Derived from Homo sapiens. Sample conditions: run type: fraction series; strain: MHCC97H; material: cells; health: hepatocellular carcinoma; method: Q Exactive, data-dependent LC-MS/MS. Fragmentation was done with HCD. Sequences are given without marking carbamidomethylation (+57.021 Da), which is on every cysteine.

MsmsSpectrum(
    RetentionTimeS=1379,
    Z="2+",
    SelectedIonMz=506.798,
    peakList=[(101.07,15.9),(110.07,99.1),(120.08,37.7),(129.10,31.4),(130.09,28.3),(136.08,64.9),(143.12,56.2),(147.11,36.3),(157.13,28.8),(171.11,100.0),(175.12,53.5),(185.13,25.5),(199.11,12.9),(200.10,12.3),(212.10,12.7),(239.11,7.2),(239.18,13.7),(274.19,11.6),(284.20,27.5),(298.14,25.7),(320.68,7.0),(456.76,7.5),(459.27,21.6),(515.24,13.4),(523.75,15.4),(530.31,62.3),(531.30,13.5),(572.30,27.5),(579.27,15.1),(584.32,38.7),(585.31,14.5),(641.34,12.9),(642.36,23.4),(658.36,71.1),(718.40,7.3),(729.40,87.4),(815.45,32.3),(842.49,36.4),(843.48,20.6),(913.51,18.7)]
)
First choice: VALAQAVNAR
Probability correct: 0.99
Modified residues: none
Elemental formula: C43H77N15O13
Intensity explained: 49%
Backbone bonds with an ion: 6 of 9
From protein: Ubiquitin-like modifier-activating enzyme 1 (UBA1, P22314)
What each peak is: 101.07 is immonium Q, 143.12 is a2, 157.13 is int. AL-CO, 171.11 is b2, 175.12 is y1, 185.13 is int. AL, 200.10 is int. AQ, 284.20 is b3, 459.27 is y4, 530.31 is y5, 641.34 is y6-NH3, 658.36 is y6, 729.40 is y7, 842.49 is y8